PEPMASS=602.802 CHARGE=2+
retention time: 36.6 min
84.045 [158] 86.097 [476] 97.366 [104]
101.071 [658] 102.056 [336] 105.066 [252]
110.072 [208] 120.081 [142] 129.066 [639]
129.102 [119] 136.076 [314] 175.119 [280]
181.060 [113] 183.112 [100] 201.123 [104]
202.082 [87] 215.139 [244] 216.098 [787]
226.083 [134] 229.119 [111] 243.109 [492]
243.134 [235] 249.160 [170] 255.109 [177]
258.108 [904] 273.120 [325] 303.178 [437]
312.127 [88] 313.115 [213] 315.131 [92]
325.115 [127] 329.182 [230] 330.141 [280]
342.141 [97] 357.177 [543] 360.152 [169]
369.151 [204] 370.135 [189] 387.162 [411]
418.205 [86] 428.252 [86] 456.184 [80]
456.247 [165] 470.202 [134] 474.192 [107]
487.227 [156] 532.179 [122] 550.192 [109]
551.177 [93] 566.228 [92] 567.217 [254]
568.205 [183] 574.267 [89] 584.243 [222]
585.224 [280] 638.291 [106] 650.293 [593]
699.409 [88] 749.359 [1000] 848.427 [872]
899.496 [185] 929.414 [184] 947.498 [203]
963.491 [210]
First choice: GAEVVVTMDGAR 99%
Cleavages seen: 8 of 11; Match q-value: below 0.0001; Protein: Amidohydrolase (Pden_3916, A1B8Y8); Position in protein: 9-20; Species: Paracoccus denitrificans; Precursor neutral mass: 1203.589 Da
Identified fragments: 175.119 (y1), 303.178 (y3), 418.205 (y4), 650.293 (y6), 749.359 (y7), 848.427 (y8), 947.498 (y9), 129.066 (b2), 258.108 (b3), 357.177 (b4), 456.247 (b5), 101.071 (a2), 329.182 (a4), 428.252 (a5), 84.045 (imm(E-18)), 102.056 (imm(E))

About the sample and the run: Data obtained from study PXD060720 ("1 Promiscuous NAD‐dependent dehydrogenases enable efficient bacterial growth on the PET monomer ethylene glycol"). Taxonomy: Paracoccus denitrificans SD1. Experimental condition: material: cells. Protease: trypsin. Instrument = Orbitrap Exploris 480; fragmentation = HCD.